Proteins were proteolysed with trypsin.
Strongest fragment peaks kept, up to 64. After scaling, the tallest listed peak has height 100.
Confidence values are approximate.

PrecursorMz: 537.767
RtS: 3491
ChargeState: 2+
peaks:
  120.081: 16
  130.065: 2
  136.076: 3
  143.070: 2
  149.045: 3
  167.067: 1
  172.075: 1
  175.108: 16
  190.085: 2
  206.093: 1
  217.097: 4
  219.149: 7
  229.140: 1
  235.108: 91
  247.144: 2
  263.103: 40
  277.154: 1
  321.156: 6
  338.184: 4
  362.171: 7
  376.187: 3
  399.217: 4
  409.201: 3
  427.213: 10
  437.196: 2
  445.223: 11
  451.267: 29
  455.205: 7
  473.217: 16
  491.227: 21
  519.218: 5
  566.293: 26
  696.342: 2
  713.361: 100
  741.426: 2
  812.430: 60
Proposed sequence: DFVFDLYR (0.99)
Elemental formula: C52H71N11O14; Monoisotopic mass: 1073.5182 Da; Matched intensity: 81%; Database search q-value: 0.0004; Observed mass: 1073.519 Da
Labelled peaks: y5 = 713.36, a2 = 235.11, y6 = 812.43, b2 = 263.10, y3 = 451.27, y4 = 566.29, b4-H2O = 491.23, imm(F) = 120.08, b3 = 362.17, int FV-CO = 219.15, y2-NH3 = 321.16, y2 = 338.18, int FDL = 376.19, imm(Y) = 136.08, int FV = 247.14, int LY = 277.15